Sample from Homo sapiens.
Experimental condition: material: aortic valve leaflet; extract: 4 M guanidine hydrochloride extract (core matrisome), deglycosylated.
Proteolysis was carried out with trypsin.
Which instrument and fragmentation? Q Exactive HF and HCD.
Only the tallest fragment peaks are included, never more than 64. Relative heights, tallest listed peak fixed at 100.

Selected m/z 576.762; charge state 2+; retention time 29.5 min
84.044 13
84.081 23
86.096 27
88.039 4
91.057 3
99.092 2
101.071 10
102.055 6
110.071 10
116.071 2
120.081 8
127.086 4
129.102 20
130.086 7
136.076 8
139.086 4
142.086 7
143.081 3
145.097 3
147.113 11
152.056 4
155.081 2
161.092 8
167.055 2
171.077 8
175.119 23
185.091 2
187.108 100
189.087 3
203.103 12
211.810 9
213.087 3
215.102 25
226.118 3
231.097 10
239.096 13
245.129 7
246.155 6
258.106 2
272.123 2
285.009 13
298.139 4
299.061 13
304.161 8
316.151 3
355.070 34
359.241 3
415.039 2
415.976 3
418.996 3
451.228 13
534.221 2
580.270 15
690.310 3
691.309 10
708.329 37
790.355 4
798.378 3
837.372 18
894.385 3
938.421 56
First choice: DVTEQEFER - confident
PTMs: none; Share of listed intensity explained: 57%; Cleavages seen: 7 of 8; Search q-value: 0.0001; Protein's organism: Homo sapiens; Precursor neutral mass: 1151.509 Da; Residues the ladder does not order: D1-V2
Peaks accounted for: 175.119 -> y1, 304.161 -> y2, 451.228 -> y3, 580.270 -> y4, 708.329 -> y5, 837.372 -> y6, 938.421 -> y7, 215.102 -> b2, 316.151 -> b3, 691.309 -> y5-NH3, 298.139 -> b3-H2O, 88.039 -> a1, 187.108 -> a2, 203.103 -> internal-TE-CO, 213.087 -> internal-TE-H2O, 231.097 -> internal-TE, 258.106 -> internal-EQ, 534.221 -> internal-EQEF, 84.044 -> Imm-E-H2O, 101.071 -> Imm-Q, 102.055 -> Imm-E, 120.081 -> Imm-F